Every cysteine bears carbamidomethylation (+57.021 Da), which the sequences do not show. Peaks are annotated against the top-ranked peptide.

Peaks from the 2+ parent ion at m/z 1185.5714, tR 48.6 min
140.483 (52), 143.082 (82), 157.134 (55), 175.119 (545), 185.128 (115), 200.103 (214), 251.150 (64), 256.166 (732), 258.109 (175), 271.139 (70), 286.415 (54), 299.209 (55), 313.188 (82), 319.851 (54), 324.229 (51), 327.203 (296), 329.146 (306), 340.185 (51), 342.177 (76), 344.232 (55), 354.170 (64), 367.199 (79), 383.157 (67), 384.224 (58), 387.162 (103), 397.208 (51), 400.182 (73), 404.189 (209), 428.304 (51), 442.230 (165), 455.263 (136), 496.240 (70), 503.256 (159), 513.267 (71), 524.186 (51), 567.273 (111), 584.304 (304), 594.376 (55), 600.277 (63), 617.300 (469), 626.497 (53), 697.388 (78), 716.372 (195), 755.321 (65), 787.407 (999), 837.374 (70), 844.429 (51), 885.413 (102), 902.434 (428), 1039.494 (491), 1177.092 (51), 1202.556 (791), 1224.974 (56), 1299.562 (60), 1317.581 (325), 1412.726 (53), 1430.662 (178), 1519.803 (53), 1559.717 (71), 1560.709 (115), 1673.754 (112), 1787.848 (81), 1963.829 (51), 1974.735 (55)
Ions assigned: [(143.08, "b2"), (157.13, "internal-AI-CO"), (175.12, "y1"), (185.13, "internal-AI"), (200.10, "internal-AQ"), (256.17, "b3"), (258.11, "internal-QE"), (299.21, "a4"), (313.19, "internal-IAQ"), (327.20, "b4"), (329.15, "internal-AQE"), (384.22, "internal-AIAQ"), (387.16, "y3-NH3"), (400.18, "internal-DAVN"), (404.19, "y3"), (442.23, "internal-IAQE"), (455.26, "b5"), (503.26, "y4"), (567.27, "b6-NH3"), (584.30, "b6"), (600.28, "y5-NH3"), (617.30, "y5"), (697.39, "b7"), (716.37, "y6"), (787.41, "y7"), (837.37, "y14++"), (885.41, "y8-NH3"), (902.43, "y8"), (1039.49, "y9"), (1202.56, "y10"), (1299.56, "y11-H2O"), (1317.58, "y11"), (1430.66, "y12"), (1559.72, "y13"), (1560.71, "y13 isotope"), (1673.75, "y14")]
Top candidate: AAIAQELNELDYHDAVNVNDR
Confidence: 99%
Mods: none | Elemental formula: C100H156N30O37 | Precursor error: +1.5 ppm | Bonds covered: 18 of 20 | Protein match: Alpha-actinin-2 (ACTN2, P35609) | Protein's organism: Homo sapiens | Observed mass: 2369.128 Da | Order not fixed by the main ion series: N19-D20

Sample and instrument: Material from Homo sapiens was analysed. Sample conditions: clinical group: histologically normal; time: adult; material: heart; extract: SDS-PAGE gel protein fractionation; method: gel fractionation, LTQ Orbitrap Velos; fraction: 22. The peptide ions were fragmented by HCD.